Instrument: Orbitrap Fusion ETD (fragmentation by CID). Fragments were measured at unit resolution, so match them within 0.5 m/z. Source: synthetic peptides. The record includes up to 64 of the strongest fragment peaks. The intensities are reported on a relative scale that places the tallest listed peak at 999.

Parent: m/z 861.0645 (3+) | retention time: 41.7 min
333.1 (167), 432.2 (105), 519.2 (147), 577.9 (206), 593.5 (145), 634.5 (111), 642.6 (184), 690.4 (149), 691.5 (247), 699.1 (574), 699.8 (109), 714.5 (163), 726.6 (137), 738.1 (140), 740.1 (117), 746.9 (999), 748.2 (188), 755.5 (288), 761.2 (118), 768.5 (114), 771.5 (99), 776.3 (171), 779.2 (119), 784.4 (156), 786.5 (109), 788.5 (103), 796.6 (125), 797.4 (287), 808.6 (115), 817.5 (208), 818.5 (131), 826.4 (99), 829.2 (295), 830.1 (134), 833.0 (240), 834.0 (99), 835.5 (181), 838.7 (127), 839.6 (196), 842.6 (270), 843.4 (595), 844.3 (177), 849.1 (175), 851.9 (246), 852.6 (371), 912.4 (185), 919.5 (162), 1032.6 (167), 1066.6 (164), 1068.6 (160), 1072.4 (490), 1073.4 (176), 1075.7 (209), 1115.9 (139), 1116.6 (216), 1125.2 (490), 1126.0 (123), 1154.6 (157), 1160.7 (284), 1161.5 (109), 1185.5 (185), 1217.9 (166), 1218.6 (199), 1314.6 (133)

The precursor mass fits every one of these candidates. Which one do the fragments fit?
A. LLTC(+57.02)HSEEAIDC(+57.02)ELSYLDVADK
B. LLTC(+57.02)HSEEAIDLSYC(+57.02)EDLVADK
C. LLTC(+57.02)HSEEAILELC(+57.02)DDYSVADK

C, i.e. LLTC(+57.02)HSEEAILELC(+57.02)DDYSVADK.

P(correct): 99%
Ion assignments:
m/z 333.1: y3
m/z 432.2: y4
m/z 519.2: y5
m/z 577.9: b10^2+
m/z 593.5: y10^2+
m/z 634.5: b11^2+
m/z 699.1: b12^2+
m/z 714.5: y12^2+
m/z 755.5: b13^2+
m/z 797.4: y7
m/z 835.5: b14^2+
m/z 912.4: y8
m/z 1066.6: b18-18^2+
m/z 1072.4: y9
m/z 1073.4: y9 iso1
m/z 1075.7: b18^2+
m/z 1125.2: b19^2+
m/z 1154.6: b10
m/z 1160.7: b20^2+
m/z 1185.5: y10
m/z 1314.6: y11